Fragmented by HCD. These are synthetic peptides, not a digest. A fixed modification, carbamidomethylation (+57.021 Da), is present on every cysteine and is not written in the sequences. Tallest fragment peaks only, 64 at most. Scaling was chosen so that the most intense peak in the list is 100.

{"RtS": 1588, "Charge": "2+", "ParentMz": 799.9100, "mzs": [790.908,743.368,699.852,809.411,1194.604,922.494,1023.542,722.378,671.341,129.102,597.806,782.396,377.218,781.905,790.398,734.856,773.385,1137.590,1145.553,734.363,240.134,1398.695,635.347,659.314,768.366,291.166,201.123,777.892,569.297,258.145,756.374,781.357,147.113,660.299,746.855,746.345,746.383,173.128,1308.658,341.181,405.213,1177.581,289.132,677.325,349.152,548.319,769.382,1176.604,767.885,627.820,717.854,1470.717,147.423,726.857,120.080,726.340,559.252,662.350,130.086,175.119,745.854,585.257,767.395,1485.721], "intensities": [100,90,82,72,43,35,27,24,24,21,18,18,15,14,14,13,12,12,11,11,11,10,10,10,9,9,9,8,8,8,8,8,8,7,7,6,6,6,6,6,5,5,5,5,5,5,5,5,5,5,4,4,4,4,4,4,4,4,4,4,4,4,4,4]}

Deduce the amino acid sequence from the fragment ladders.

Converting the precursor at m/z 799.9100 (2+) to neutral mass gives 1597.805 Da.

y fragments, read from the C-terminus, starting with one water and one proton (19.018):
y1 147.113: +128.095 = K
y3 291.166: +144.053 = a gap that could be G + S
y5 548.319: +257.153 = a gap that could be E + K, or R + T
y6 635.347: +87.028 = S
y7 722.378: +87.031 = S
y8 809.411: +87.033 = S
y9 922.494: +113.083 = L/I
y10 1023.542: +101.048 = T
y11 1137.590: +114.048 = N
y12 1194.604: +57.014 = G
y14 1398.695: +204.091 = a gap that could be F + G
y15 1485.721: +87.026 = S
MH+ exceeds the last y ion by 113.09, corresponding to L/I

Reading the b ions from the N-terminus, with a proton (1.007) as the start:
b2 201.123: +200.116 = a gap that could be L/I + S, or T + V
b3 258.145: +57.022 = G
b4 405.213: +147.068 = F
b(n) 677.325: +272.112 = a gap of unknown composition
b(n) 1308.658: +631.333 = a gap of unknown composition
How far from the last b ion to MH+ minus water? 272.14 = a gap of unknown composition

These steps get as far as LSGFGNTLSSS(257.153 Da)(144.053 Da)K, leaving the gaps open. L is written for L/I.

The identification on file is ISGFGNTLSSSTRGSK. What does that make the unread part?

257.153 Da is TR, whose residues add up to 257.149.
144.053 Da is GS, whose residues add up to 144.053.
Its calculated mass is 1597.806 Da, and the precursor gives 1597.805.

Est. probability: 0.99
Marked peaks: 120.08 F immonium | 129.10 y(1)-H2O | 130.09 y(1)-NH3 | 147.11 y(1) | 173.13 a(2) | 201.12 b(2) | 240.13 b(3)-H2O | 258.15 b(3) | 291.17 y(3) | 349.15 int SGFG | 377.22 a(4) | 405.21 b(4) | 548.32 y(5) | 559.25 b(6)-NH3 | 569.30 y(11)++ | 597.81 y(12)++ | 635.35 y(6) | 659.31 b(7)-H2O | 660.30 b(7)-NH3 | 671.34 y(13)++ | 677.33 b(7) | 699.85 y(14)++ | 717.85 b(15)-H2O++ | 722.38 y(7) | 726.86 b(15)++ | 734.36 y(15)-H2O++ | 734.86 y(15)-NH3++ | 743.37 y(15)++ | 773.39 b(8)-NH3 | 790.91 prec-H2O++ | 809.41 y(8) | 922.49 y(9) | 1023.54 y(10) | 1137.59 y(11) | 1176.60 y(12)-H2O | 1177.58 y(12)-NH3 | 1194.60 y(12) | 1308.66 b(13) | 1398.70 y(14) | 1485.72 y(15)